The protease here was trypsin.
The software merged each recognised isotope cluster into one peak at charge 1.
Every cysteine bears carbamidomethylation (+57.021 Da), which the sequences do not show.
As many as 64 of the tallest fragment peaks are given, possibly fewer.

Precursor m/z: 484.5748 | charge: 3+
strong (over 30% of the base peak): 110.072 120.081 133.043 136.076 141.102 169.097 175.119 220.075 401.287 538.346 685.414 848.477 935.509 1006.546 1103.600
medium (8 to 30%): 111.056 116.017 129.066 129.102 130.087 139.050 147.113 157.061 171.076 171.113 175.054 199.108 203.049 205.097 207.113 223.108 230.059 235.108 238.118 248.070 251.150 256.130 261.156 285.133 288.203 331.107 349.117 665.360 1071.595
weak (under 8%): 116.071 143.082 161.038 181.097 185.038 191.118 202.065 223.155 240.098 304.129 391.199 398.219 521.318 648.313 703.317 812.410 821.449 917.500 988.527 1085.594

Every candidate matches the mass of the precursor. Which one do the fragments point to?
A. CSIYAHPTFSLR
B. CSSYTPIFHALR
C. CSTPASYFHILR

C (CSTPASYFHILR). Match counts for b and y ions: 3 for A, 3 for B and 11 for C.

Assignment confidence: near certain, 99%
Labelled peaks: [(110.072, "immonium H"), (120.081, "immonium F"), (133.043, "a1"), (136.076, "immonium Y"), (141.102, "internal PA-CO"), (169.097, "internal PA"), (171.113, "internal TP-CO"), (175.119, "y1"), (181.097, "internal TP-H2O"), (199.108, "internal TP"), (220.075, "a2"), (223.155, "internal HI-CO"), (230.059, "b2-H2O"), (238.118, "internal PAS-H2O"), (248.070, "b2"), (251.150, "internal HI"), (256.130, "internal PAS"), (285.133, "internal FH"), (288.203, "y2"), (331.107, "b3-H2O"), (349.117, "b3"), (398.219, "internal FHI"), (401.287, "y3"), (521.318, "y4-NH3"), (538.346, "y4"), (685.414, "y5"), (703.317, "internal PASYFH"), (848.477, "y6"), (917.500, "y7-H2O"), (935.509, "y7"), (988.527, "y8-H2O"), (1006.546, "y8"), (1085.594, "y9-H2O"), (1103.600, "y9")]